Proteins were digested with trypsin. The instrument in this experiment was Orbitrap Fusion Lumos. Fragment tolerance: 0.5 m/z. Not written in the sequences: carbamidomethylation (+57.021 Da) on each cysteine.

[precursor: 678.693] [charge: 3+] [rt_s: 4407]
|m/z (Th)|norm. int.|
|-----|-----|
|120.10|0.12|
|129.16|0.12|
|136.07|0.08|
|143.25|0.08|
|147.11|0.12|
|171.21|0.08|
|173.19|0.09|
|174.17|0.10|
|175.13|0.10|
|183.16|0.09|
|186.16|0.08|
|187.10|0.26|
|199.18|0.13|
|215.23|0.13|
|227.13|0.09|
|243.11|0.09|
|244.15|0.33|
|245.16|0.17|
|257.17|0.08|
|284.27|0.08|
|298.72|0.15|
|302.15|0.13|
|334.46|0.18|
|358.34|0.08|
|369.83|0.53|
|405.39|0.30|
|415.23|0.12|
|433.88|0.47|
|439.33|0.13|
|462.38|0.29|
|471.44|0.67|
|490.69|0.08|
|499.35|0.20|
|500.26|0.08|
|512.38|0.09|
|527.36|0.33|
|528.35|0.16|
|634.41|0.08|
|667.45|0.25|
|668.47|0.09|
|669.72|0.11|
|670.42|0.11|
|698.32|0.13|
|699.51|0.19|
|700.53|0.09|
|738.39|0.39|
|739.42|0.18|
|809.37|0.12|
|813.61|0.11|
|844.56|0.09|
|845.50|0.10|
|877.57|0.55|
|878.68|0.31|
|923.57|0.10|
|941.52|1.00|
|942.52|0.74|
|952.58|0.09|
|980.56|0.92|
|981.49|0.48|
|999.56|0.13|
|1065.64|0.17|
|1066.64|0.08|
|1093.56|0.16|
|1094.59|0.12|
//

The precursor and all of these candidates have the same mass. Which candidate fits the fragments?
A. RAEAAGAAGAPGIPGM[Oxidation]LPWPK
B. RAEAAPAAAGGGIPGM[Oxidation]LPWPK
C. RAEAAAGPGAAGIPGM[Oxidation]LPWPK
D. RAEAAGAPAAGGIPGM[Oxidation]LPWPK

Which one? B, RAEAAPAAAGGGIPGM[Oxidation]LPWPK. Compare the matched b and y ions: 16 for A, 22 for B, 14 for C and 16 for D.

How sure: 0.99
Ions assigned:
a1 or y1-H2O 129.16
y1 147.11
y2 244.15
b6^2+ 298.72
b7^2+ 334.46
b8^2+ 369.83
b9^2+ 405.39
b10^2+ 433.88
b11^2+ 462.38
y8^2+ 471.44
b12^2+ 490.69
b5 499.35
b5 M+1 500.26
y4 527.36
y4 M+1 528.35
b7 667.45
b7 M+1 668.47
b8 738.39
b8 M+1 739.42
b9 809.37
y7 844.56
b11 or y8-H2O 923.57
y8 941.52
y8 M+1 942.52
b12 980.56
b12 M+1 981.49
b13 1093.56
b13 M+1 1094.59